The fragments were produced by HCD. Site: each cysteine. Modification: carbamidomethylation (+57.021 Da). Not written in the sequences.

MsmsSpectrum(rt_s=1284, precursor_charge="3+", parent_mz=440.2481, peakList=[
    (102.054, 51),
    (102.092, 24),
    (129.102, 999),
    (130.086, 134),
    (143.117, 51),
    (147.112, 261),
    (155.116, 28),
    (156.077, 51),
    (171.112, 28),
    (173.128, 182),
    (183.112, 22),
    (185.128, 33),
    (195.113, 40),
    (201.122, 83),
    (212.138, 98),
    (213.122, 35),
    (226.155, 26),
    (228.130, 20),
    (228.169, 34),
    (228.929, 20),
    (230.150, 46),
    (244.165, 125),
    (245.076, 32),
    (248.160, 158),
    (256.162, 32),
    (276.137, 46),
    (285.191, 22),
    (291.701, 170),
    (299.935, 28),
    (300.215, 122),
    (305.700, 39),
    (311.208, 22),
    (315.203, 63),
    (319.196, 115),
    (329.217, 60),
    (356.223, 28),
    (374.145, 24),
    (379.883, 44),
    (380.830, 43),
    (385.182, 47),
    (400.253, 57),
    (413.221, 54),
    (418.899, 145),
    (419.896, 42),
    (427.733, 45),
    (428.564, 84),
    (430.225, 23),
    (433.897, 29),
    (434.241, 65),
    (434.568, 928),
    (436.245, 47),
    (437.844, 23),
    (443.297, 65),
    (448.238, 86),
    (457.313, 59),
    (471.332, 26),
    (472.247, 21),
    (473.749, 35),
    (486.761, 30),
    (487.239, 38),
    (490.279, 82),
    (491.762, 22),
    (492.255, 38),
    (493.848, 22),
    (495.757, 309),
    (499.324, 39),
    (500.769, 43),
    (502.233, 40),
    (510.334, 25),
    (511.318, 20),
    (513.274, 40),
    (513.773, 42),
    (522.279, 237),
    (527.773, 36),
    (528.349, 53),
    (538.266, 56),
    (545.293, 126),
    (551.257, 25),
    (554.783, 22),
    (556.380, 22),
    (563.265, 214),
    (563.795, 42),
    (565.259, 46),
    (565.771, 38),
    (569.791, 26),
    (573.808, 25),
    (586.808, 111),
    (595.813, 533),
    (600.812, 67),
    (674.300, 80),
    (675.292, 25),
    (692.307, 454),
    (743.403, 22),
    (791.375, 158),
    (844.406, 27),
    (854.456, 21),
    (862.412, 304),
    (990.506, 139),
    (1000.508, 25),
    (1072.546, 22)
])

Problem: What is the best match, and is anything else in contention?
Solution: KTVKAVEDEATK 0.90

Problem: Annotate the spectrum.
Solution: 102.05: Imm-E, 129.10: y(1)-H2O, 130.09: y(1)-NH3, 143.12: internal-AV-CO, 147.11: y(1), 171.11: internal-AV, 173.13: internal-TV-CO, 183.11: internal-TV-H2O, 201.12: internal-TV, 212.14: b(2)-H2O, 213.12: b(2)-NH3, 228.17: internal-VK, 230.15: b(2), 245.08: internal-ED, 248.16: y(2), 256.16: b(5)-NH3++, 305.70: b(6)-NH3++, 311.21: b(3)-H2O, 319.20: y(3), 329.22: b(3), 400.25: internal-TVKA, 427.73: b(8)-NH3++, 430.23: y(4)-H2O, 434.24: precursor-H2O+++, 434.57: precursor-NH3+++, 436.25: b(8)++, 448.24: y(4), 457.31: b(4), 487.24: y(9)-NH3++, 491.76: b(9)-H2O++, 492.26: b(9)-NH3++, 495.76: y(9)++, 500.77: b(9)++, 510.33: b(5)-H2O, 511.32: b(5)-NH3, 527.77: b(10)-NH3++, 528.35: b(5), 545.29: y(10)++, 563.27: y(5), 586.81: b(11)++, 595.81: y(11)++, 674.30: y(6)-H2O, 692.31: y(6), 791.38: y(7), 844.41: y(8)-H2O, 854.46: b(8)-NH3, 862.41: y(8), 990.51: y(9), 1072.55: y(10)-NH3

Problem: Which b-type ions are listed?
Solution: b2, b3, b4, b5, b8, b9 and b11.

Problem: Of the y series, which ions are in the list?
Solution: y1, y2, y3, y4, y5, y6, y7, y8, y9, y10 and y11.

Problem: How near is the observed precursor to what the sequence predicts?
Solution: By calculation the m/z is 440.2453, which means an error of +6.4 ppm.

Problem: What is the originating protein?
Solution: Talin-1 (TLN1, Q9Y490), residues 2130 to 2141.